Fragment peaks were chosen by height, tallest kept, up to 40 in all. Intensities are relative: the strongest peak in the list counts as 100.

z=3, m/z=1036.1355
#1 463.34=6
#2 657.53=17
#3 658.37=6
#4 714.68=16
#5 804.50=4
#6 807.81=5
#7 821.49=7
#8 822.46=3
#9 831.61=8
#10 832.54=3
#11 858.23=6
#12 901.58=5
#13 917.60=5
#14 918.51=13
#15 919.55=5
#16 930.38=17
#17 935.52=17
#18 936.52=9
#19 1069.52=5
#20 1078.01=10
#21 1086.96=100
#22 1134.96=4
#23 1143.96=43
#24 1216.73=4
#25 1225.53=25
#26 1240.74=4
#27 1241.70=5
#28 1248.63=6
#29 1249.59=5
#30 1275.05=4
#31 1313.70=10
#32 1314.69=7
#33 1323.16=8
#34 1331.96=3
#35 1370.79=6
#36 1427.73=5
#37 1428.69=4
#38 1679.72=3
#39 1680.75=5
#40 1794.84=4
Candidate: TSQQNVYNPSEGSTWNPFDDDNFSK[TMT6plex], firm
Calculated monoisotopic mass: 3105.3791 Da
Precursor mass error: +1.8 ppm
Taxon: Homo sapiens
Neutral mass: 3105.385 Da
Order not fixed by the main ion series: T1-V6, P9-E11, T14-W15, P17-F18, D19-F23, S24-K25
Annotation:
463.34,y2
1069.52,y7
1313.70,y9
657.53,y9++
1427.73,y10
714.68,y10++
858.23,y12++
901.58,y13++
930.38,y14++
1086.96,y17++
1143.96,y18++
1225.53,y19++
935.52,b8
1248.63,b11
1679.72,b15
804.50,b7-NH3
917.60,b8-H2O
918.51,b8-NH3
831.61,b15-H2O++
919.55,b8-NH3 M+1
1249.59,b11 M+1
1314.69,y9 M+1
1428.69,y10 M+1

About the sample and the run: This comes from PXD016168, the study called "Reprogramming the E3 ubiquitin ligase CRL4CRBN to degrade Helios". Organism(s): Homo sapiens. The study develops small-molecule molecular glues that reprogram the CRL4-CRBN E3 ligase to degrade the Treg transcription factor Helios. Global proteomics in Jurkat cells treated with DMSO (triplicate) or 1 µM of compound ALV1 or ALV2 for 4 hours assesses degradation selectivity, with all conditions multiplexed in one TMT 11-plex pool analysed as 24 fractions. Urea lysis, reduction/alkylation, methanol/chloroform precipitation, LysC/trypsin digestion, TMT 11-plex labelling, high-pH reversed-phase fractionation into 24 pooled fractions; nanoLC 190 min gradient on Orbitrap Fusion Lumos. Conditions of this sample: run type: fraction series; strain: Jurkat; material: cells; health: T-cell acute lymphoblastic leukemia cell line; time: 4 hours; tmt channels: vehicle (DMSO) x3, ALV1 1 µM, ALV2 1 µM; fraction: 15. Cleaved with trypsin. Acquired on Orbitrap Fusion Lumos with CID. The fragment scans are low resolution (about ±0.5 m/z).